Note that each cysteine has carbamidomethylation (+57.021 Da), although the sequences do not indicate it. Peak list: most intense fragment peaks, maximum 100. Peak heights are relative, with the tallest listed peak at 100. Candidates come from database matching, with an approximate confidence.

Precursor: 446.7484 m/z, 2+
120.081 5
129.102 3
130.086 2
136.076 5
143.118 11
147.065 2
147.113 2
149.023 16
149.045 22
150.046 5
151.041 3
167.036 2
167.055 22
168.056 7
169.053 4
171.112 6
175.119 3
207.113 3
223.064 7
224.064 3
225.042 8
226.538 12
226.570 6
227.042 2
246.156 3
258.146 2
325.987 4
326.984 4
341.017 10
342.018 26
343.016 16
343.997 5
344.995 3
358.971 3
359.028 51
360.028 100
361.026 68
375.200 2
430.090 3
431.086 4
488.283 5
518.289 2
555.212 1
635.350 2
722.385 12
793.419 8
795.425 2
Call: VASFLEAR - highly likely, 90%
Molecular formula: C40H65N11O12
Calculated monoisotopic mass: 891.4814 Da
Error: +0.9 ppm
Matched intensity: 12%
Protein: Coatomer subunit beta' (FOMPIDRAFT_159804, S8FRH1)
Location: 623-630
Residues whose order the peaks leave open: none
Annotated peaks:
imm F 120.081
a2 143.118
b2 171.112
y1 175.119
y2 246.156
b3 258.146
y3 375.200
y4 488.283
b5 518.289
y5 635.350
y6 722.385
y7 793.419

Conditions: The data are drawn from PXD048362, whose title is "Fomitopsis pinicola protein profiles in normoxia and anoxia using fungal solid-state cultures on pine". In terms of species, the sample is from Fomitopsis pinicola. Proteins were proteolysed with trypsin. Acquisition was done on Orbitrap Exploris 480.